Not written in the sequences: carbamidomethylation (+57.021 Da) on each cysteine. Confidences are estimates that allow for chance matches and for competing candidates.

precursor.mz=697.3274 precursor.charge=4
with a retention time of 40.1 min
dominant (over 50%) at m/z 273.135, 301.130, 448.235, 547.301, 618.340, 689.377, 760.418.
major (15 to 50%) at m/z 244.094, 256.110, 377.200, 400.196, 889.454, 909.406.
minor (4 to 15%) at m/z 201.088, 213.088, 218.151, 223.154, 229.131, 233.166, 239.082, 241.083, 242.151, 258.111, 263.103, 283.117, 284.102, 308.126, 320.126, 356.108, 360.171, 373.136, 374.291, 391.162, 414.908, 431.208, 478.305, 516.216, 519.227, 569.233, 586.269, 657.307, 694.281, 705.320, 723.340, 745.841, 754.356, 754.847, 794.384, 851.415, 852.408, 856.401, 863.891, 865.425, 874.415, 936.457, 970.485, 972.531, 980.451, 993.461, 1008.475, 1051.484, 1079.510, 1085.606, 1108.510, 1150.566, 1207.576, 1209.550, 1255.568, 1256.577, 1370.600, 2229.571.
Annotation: y3 at 377.20, y4 at 448.24, y5 at 547.30, y6 at 618.34, y7 at 689.38, y8 at 760.42, y9 at 889.45, b2 at 301.13, b3 at 400.20, b5 at 586.27, b6 at 657.31, b11 at 1209.55, b15(2+) at 754.36, y2-NH3 at 229.13, y3-NH3 at 360.17, y4-NH3 at 431.21, b2-H2O at 283.12, b2-NH3 at 284.10, b5-NH3 at 569.23, b15-NH3(2+) at 745.84, a2 at 273.14, internal AE at 201.09, internal VAA at 242.15, internal DQ at 244.09, internal EQ at 258.11, internal FD at 263.10, internal GFD at 320.13, internal DQE at 373.14, internal FDQ at 391.16
Likeliest peptide: NWVDAAEQSAHVAAGFDQEAAAVAMAR
Confidence in the match: very high
Formula: C119H180N36O40S
Bond coverage: 13 of 26
Stretches of unproven order: N1-W2, D4-A5, E7-H11, V12-G15, F16-Q18, M25-R27

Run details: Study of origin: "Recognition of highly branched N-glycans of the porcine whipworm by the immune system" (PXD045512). Species sampled: Trichuris suis. Protein digestion was performed with trypsin. Spectra were acquired on Q Exactive.